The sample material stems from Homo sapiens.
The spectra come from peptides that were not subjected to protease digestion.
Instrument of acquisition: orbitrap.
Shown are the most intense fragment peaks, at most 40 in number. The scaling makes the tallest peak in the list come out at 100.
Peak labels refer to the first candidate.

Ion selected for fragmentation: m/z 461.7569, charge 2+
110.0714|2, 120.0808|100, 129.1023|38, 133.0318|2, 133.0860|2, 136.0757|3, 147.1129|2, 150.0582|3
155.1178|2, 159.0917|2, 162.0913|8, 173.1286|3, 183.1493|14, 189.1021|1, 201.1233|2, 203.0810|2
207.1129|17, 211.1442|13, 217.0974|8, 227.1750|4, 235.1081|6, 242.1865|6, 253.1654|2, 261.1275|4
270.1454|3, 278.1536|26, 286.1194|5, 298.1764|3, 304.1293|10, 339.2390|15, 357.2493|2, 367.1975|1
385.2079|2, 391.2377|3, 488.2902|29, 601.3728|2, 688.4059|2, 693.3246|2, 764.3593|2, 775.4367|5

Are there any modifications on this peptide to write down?
None.

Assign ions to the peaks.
{"150.06": "y1 +M", "278.15": "y2 +K", "391.24": "y3 +L", "488.29": "y4 +P", "601.37": "y5 +L", "688.41": "y6 +S", "775.44": "y7 +S", "235.11": "b2 +FS", "261.13": "y2-17", "217.10": "b2-18", "304.13": "b3-18", "207.11": "a2", "173.13": "int(SL-28)", "183.15": "int(LP-28)", "201.12": "int(SL)", "211.14": "int(LP)", "242.19": "int(LK)", "298.18": "int(SLP)", "339.24": "int(PLK)", "385.21": "int(SSLP)", "120.08": "F immonium"}

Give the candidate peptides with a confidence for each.
1. FSSLPLKM: 0.99

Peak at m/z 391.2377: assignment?
The peak at m/z 391.2377 is y3: the last 3 residues (LKM), charge 1+.